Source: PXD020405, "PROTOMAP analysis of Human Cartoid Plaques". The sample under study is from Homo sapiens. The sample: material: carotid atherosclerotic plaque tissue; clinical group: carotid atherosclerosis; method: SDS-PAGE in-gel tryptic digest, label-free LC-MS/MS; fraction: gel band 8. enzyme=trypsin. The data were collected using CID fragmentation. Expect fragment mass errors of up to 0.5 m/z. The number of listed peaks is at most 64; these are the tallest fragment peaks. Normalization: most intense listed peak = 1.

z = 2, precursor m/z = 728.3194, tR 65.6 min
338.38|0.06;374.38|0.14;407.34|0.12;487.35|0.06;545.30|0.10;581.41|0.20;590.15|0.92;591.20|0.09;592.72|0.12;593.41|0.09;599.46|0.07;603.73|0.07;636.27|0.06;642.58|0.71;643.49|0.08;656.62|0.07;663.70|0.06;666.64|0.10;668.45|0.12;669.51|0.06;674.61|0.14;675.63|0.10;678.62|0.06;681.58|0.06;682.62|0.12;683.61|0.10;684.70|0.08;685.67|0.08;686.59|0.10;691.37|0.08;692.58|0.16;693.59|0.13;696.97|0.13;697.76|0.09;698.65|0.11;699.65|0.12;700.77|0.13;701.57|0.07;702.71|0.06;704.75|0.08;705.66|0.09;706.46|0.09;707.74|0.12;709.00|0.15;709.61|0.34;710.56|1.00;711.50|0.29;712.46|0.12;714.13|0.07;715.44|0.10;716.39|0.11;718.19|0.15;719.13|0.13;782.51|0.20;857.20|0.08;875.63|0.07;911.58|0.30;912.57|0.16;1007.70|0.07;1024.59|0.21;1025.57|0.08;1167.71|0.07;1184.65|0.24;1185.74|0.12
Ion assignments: y3+ (407.34), y4+ (581.41), y5+ (668.45), y6+ (782.51), y7+ (911.58), y8+ (1024.59), y9+ (1184.65), y10++ (642.58), b5+ (545.30), b6+ (674.61), b8+ (875.63), y8-NH3+ (1007.70), y9-NH3+ (1167.71), y5+ M+1 (669.51), y7+ M+1 (912.57), y8+ M+1 (1025.57), y9+ M+1 (1185.74)
Proposed peptide: TAVC[+57.0215]IENSC[+71.0371]MEK [90%]
Mods: carbamidomethylation on C4 and propionamide on C9; Chemical formula: C57H98N16O22S3; Mass error: +2.7 ppm; Explained intensity: 31%; Cleavages seen: 8 of 11; Source protein: Periostin (POSTN, Q15063); Organism: Homo sapiens; Order not shown by the fragments: T1-A2, M10-K12